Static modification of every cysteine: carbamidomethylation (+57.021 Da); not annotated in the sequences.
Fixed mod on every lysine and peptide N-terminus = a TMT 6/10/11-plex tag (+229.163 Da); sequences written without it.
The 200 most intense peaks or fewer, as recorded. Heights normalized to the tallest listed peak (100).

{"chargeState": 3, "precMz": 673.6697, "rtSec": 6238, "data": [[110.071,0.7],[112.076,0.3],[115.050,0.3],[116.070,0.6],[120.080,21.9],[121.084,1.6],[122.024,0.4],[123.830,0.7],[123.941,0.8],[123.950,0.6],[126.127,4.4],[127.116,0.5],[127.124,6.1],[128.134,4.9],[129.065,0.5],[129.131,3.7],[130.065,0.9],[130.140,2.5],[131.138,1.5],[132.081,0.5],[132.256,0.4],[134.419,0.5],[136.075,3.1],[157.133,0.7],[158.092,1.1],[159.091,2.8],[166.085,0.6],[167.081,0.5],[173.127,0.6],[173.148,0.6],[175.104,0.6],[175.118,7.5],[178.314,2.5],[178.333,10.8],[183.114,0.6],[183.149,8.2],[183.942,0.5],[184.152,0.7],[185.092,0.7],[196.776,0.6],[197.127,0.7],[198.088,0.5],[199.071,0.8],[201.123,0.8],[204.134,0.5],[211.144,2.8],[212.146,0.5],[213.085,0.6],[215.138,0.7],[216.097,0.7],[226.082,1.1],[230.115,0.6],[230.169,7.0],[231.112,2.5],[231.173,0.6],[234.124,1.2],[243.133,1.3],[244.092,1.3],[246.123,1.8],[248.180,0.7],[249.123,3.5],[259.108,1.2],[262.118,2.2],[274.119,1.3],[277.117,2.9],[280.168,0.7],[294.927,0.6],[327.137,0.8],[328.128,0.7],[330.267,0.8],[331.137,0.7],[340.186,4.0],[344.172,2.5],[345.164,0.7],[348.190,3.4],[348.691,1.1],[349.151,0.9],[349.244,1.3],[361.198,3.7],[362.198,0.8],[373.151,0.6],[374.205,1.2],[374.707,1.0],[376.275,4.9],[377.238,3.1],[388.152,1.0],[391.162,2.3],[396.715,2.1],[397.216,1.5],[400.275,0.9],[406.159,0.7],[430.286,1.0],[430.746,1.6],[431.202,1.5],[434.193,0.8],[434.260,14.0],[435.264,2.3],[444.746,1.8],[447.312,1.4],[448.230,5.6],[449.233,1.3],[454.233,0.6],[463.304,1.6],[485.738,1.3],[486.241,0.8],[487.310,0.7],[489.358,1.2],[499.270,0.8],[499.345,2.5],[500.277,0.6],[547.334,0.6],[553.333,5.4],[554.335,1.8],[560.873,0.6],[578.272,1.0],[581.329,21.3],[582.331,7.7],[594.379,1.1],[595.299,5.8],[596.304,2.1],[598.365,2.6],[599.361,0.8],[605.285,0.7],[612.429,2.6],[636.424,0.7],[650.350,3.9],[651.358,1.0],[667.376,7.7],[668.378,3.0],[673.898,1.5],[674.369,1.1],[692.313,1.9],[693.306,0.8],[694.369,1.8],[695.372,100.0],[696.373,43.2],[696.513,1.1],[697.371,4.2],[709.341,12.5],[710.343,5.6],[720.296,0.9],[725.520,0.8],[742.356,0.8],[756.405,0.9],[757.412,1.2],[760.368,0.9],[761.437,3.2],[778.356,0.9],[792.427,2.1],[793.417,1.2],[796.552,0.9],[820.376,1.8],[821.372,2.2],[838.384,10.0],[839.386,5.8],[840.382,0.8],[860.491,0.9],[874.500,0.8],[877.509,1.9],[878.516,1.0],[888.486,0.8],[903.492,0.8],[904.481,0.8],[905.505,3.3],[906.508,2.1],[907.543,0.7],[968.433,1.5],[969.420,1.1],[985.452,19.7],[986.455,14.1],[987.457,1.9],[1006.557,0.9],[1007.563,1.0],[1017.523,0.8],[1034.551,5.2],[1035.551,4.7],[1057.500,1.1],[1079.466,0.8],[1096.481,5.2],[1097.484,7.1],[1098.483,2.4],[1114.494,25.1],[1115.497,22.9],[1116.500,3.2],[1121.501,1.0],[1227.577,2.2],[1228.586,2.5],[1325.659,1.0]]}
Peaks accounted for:
120.080: immonium F
121.084: immonium F 13C
126.127: reporter ion
127.124: reporter ion
128.134: reporter ion
129.131: reporter ion
130.140: reporter ion
131.138: reporter ion
158.092: y1-NH3
159.091: immonium W
175.118: y1
183.149: int. PL-CO
184.152: int. PL-CO 13C
211.144: int. PL
212.146: int. PL 13C
215.138: int. LE-CO
216.097: int. EN-CO
226.082: int. EN-H2O
230.169: cleaved tag
231.173: cleaved tag 13C
234.124: int. FN-CO
243.133: int. LE
244.092: int. EN
246.123: int. SW-CO
249.123: int. EF-CO
259.108: int. EF-H2O
262.118: int. FN
274.119: int. SW
277.117: int. EF
331.137: int. NFS-H2O
340.186: int. PLE
344.172: y2-NH3
349.151: int. NFS
349.244: a1
361.198: y2
362.198: y2 13C
373.151: int. FEN-H2O
377.238: b1
388.152: int. EFE-H2O
391.162: int. FEN
406.159: int. EFE
431.202: y3-NH3
434.260: b2
435.264: b2 13C
448.230: y3
449.233: y3 13C
553.333: a3
554.335: a3 13C
578.272: y4-NH3
581.329: b3
582.331: b3 13C
595.299: y4
596.304: y4 13C
605.285: y9-H2O 2+
667.376: a4
668.378: a4 13C
692.313: y5-NH3
695.372: b4
696.373: b4 13C
697.371: b4 13C2
709.341: y5
710.343: y5 13C
792.427: b5
820.376: y6-H2O
838.384: y6
839.386: y6 13C
877.509: a6
878.516: a6 13C
888.486: b6-NH3
905.505: b6
906.508: b6 13C
968.433: y7-NH3
985.452: y7
986.455: y7 13C
987.457: y7 13C2
1006.557: a7
1007.563: a7 13C
1017.523: b7-NH3
1034.551: b7
1035.551: b7 13C
1096.481: y8-H2O
1097.484: y8-H2O 13C
1098.483: y8-H2O 13C2
1114.494: y8
1115.497: y8 13C
1116.500: y8 13C2
1227.577: y9
1228.586: y9 13C
Proposed peptides: {"FGFNPLEFENFSWR": 0.99}
Theoretical neutral mass: 2017.9889 Da
Protein: Laminin subunit alpha-5 (LAMA5, O15230)
Location: 891-904
Taxon: Homo sapiens

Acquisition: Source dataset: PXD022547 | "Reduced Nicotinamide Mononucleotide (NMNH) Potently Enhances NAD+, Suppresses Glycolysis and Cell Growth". The sample material stems from Homo sapiens. The peptides come from proteins digested with trypsin. Spectra from Orbitrap Fusion Lumos, fragmentation method HCD.